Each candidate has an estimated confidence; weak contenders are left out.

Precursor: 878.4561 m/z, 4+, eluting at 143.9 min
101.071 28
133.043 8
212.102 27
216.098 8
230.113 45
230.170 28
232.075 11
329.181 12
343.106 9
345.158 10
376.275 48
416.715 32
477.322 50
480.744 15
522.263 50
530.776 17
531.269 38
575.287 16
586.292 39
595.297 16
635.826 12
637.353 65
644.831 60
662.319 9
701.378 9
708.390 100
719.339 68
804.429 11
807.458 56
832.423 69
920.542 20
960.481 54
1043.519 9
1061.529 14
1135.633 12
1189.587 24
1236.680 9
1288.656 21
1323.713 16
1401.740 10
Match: [+229.1629]-TEDSGLQTQVIAAATQC[+57.0215]ALSTSQLVAC[+57.0215]TK[+229.1629] (prob. 99%)
PTMs: a TMT 6/10/11-plex tag on the N-terminus, carbamidomethylation on C17, carbamidomethylation on C27 and a TMT 6/10/11-plex tag on K29; Elemental formula: C141[13C]8H254N38[15N]2O52S2; Monoisotopic mass: 3509.8111 Da; Cleavages seen: 18 of 28; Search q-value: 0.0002; Source protein: Talin-1 (Tln1, P26039); Residues: 693-721; Precursor neutral mass: 3509.795 Da
Marked peaks: 376.28 [y_1]; 477.32 [y_2]; 637.35 [y_3]; 708.39 [y_4]; 807.46 [y_5]; 920.54 [y_6]; 1135.63 [y_8]; 1236.68 [y_9]; 1323.71 [y_10]; 575.29 [b_3]; 662.32 [b_4]; 719.34 [b_5]; 832.42 [b_6]; 960.48 [b_7]; 1061.53 [b_8]; 1189.59 [b_9]; 1288.66 [b_10]; 1401.74 [b_11]; 1043.52 [b_8-H2O]; 804.43 [a_6]; 212.10 [int QT-H2O]; 216.10 [int SQ]; 230.11 [int QT]; 232.08 [int C[+57.0215]A]; 329.18 [int TQV]; 345.16 [int C[+57.0215]AL]; 101.07 [immonium Q]; 133.04 [immonium C(cam)]; 230.17 [tag ion]

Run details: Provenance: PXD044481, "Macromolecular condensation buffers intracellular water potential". Derived from Mus musculus. Sample conditions: material: primary lung fibroblasts; tmt channels: control, hypoosmotic, hyperosmotic, low temperature, high temperature (duplicates) mixed in one run. The protease here was trypsin. Instrument: Q Exactive; fragmentation: HCD.